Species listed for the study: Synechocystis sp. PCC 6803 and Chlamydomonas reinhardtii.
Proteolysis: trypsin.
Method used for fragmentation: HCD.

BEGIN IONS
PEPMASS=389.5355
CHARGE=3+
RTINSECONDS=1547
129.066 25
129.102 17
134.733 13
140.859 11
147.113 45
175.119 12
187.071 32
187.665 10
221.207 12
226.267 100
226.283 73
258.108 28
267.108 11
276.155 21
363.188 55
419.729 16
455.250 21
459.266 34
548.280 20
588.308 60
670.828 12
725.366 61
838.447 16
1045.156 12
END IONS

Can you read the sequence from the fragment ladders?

The 3+ precursor ion, m/z 389.5355, has neutral mass 1165.585 Da.

We read the y series from the C-terminus, starting from water plus a proton (19.018):
y1 175.119: +156.101 = R
y? 459.266: +284.147 = possibly F + H, or Q + R
y? 588.308: +129.042 = E
y? 725.366: +137.058 = H
y? 838.447: +113.081 = L/I
What is left from the last y ion to MH+: 328.14 = a stretch that the mass alone does not identify

b ions: N-terminus first, starting mass one proton (1.007):
b? 129.066: +128.059 = possibly Q, or A + G
b? 258.108: +129.042 = E

b 258.108 plus y 838.447 differs from the neutral mass plus two protons by 71.04 = A

So far the sequence reads [128.059 Da]EALHE[284.147 Da]R, with masses in place of the unread parts. Mass does not tell L from I, so L stands for either.

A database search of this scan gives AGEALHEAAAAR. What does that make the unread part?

The gap of 128.059 is AG, calculated 128.059.
The gap of 284.147 is AAAA, calculated 284.148.
Total: 1165.584 Da calculated, 1165.585 Da from the precursor.

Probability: 0.99
Fragment annotation:
129.066	b(2)+
175.119	y(1)+
187.071	internal-GE
258.108	b(3)+
267.108	internal-HE
363.188	y(7)++
419.729	y(8)++
455.250	y(9)++
459.266	y(5)+
548.280	y(11)++
588.308	y(6)+
725.366	y(7)+
838.447	y(8)+